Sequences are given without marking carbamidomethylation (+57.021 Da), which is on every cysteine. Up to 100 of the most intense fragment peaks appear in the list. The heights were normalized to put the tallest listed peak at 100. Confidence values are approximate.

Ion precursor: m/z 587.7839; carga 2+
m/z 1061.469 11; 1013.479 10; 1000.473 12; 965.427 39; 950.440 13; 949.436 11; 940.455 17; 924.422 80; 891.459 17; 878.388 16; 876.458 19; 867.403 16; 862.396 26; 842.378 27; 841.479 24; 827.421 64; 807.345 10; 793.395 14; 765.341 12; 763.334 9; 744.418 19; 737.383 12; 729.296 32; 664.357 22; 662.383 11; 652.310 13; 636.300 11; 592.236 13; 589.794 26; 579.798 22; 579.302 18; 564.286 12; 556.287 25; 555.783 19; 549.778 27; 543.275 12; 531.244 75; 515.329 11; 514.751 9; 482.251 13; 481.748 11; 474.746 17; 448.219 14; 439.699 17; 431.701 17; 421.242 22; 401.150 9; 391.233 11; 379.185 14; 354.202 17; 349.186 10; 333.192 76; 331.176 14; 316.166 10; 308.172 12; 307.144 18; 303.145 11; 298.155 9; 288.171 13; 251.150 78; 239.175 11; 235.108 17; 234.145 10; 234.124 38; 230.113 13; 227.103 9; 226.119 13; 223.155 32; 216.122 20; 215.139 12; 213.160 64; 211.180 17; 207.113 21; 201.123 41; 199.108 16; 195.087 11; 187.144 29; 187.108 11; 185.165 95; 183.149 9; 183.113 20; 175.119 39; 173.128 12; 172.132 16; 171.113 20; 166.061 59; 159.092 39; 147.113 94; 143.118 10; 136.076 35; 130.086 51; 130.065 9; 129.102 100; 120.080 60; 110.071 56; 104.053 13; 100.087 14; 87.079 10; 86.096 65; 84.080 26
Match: IHGSQGFDWK
P(correct): 99%
Mods: none | Molecular formula: C54H75N15O15 | Monoisotopic mass: 1173.5567 Da | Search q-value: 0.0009 | Observed mass: 1173.553 Da | Order taken from the database: S4-Q5, G6-F7
Fragment matches:
mz,ion
129.102,y1-H2O
147.113,y1
924.422,y8
251.150,b2
333.192,y2
531.244,y9^2
86.096,immonium L/I
120.080,immonium F
110.071,immonium H
130.086,y1-NH3
159.092,immonium W
223.155,a2
842.378,b8
84.080,immonium K-NH3
867.403,y7
448.219,y3
652.310,y5
308.172,b3
316.166,y2-NH3

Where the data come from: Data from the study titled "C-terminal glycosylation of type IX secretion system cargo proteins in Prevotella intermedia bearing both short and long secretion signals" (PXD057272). Sample origin: Prevotella intermedia ATCC 25611 = DSM 20706. Sample conditions: strain: ATCC 25611; medium: brain-heart infusion and tryptic soy broth with hemin, vitamin K and cysteine; time: 24 h growth. Enzyme: trypsin. Acquired on Orbitrap Fusion Lumos.